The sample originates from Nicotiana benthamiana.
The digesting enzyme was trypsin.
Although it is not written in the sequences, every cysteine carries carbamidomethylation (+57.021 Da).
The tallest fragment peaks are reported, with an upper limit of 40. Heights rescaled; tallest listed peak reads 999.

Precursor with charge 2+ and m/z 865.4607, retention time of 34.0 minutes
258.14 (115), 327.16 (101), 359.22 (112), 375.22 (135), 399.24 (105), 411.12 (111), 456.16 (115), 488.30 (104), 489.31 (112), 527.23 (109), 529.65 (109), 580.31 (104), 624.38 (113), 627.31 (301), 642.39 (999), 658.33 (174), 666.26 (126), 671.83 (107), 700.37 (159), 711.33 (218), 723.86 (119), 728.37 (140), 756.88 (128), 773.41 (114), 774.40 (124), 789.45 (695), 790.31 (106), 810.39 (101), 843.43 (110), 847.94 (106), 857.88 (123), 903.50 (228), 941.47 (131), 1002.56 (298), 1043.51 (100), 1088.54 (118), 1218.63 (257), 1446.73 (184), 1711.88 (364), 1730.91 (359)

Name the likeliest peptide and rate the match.
LAVNNDTVNFPGLVEK
Posterior probability: 99%
Other contenders: -

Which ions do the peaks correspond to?
y2-H2O = 258.14, y3 = 375.22, y4 = 488.30, y6-H2O = 624.38, b6 = 627.31, y6 = 642.39, y12-NH3^2 = 658.33, a7 = 700.37, b7-NH3 = 711.33, y13^2 = 723.86, b7 = 728.37, y7 = 789.45, b8-NH3 = 810.39, y8 = 903.50, b9 = 941.47, y9 = 1002.56, b10 = 1088.54, y11 = 1218.63, y13 = 1446.73

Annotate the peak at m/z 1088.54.
m/z 1088.54 is identified as b10, representing the first 10 residues (LAVNNDTVNF), charge 1+.

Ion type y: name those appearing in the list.
y3, y4, y6, y7, y8, y9, y11 and y13.

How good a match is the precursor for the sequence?
The error is +1.3 ppm relative to the theoretical m/z of 865.4596.

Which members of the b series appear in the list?
b6, b7, b9 and b10.